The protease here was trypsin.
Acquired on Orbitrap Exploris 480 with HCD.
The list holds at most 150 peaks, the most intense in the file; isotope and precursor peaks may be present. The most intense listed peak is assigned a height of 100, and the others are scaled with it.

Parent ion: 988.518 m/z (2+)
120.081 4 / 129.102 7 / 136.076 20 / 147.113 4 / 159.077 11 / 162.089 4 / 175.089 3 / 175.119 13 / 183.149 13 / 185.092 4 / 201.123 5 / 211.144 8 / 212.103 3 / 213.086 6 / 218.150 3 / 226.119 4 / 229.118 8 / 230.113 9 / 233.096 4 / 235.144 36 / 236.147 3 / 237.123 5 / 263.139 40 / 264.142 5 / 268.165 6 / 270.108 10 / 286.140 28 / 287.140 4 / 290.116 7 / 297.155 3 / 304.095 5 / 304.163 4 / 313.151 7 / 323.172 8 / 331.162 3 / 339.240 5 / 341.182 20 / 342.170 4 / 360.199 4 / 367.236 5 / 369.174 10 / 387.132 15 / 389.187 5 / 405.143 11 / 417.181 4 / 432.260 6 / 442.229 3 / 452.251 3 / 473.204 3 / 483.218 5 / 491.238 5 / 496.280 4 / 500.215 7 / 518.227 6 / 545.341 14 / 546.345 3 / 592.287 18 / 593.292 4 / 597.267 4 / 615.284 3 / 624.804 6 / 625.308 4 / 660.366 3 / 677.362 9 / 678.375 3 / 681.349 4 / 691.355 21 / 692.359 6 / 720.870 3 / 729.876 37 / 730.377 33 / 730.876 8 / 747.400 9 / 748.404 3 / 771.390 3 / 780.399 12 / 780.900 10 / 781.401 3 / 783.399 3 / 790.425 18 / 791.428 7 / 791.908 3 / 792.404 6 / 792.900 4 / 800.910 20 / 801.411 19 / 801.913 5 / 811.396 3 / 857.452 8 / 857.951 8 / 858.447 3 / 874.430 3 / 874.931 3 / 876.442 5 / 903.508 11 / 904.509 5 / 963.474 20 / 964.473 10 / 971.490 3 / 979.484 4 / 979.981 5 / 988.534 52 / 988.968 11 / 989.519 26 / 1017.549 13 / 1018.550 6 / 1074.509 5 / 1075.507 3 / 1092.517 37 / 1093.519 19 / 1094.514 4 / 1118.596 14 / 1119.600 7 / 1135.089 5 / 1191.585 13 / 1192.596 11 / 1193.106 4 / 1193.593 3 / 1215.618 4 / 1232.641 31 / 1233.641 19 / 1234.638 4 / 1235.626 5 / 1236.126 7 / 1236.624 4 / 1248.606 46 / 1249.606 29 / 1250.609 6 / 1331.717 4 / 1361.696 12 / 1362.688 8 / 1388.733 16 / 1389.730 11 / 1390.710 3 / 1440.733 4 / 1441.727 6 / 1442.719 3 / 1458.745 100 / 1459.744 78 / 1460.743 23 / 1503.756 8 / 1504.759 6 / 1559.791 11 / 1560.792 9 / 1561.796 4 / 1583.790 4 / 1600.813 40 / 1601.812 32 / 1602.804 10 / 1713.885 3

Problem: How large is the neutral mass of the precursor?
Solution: In daltons, 1975.021, from (m/z − 1.00728) × 2.

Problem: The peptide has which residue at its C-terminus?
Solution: R, that is, arginine.

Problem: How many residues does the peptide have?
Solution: Number of residues: 18.

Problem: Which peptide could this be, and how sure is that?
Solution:
1) YVLPN(deam)GVNTNLVVTMNAR	95%

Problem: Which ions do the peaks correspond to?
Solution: y1 at 175.12 | y3 at 360.20 | y4 at 491.24 | y5 at 592.29 | y6 at 691.36 | y7 at 790.43 | y8 at 903.51 | y9 at 1017.55 | y10 at 1118.60 | y11 at 1232.64 | y12 at 1331.72 | y13 at 1388.73 | y14 at 1503.76 | y15 at 1600.81 | y15²⁺ at 800.91 | y16 at 1713.89 | y16²⁺ at 857.45 | b2 at 263.14 | y11-NH3 at 1215.62 | y15-NH3 at 1583.79 | y15-H2O²⁺ at 791.91 | a2 at 235.14 | int PN(deam)G at 270.11 | int PN(deam)GV at 369.17 | int PN(deam)GVN at 483.22 | imm Y at 136.08 | a2 13C at 236.15 | b2 13C at 264.14 | y5 13C at 593.29 | y6 13C at 692.36 | y7 13C at 791.43 | y15²⁺ 13C at 801.41 | y15²⁺ 13C2 at 801.91 | y16²⁺ 13C at 857.95 | y16²⁺ 13C2 at 858.45 | y8 13C at 904.51 | y9 13C at 1018.55 | y10 13C at 1119.60 | y11 13C at 1233.64 | y11 13C2 at 1234.64 | y13 13C at 1389.73 | y14 13C at 1504.76 | y15 13C at 1601.81 | y15 13C2 at 1602.80

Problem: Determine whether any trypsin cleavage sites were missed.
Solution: No.

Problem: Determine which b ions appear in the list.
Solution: b2.

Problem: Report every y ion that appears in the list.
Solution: y1, y3, y4, y5, y6, y7, y8, y9, y10, y11, y12, y13, y14, y15 and y16.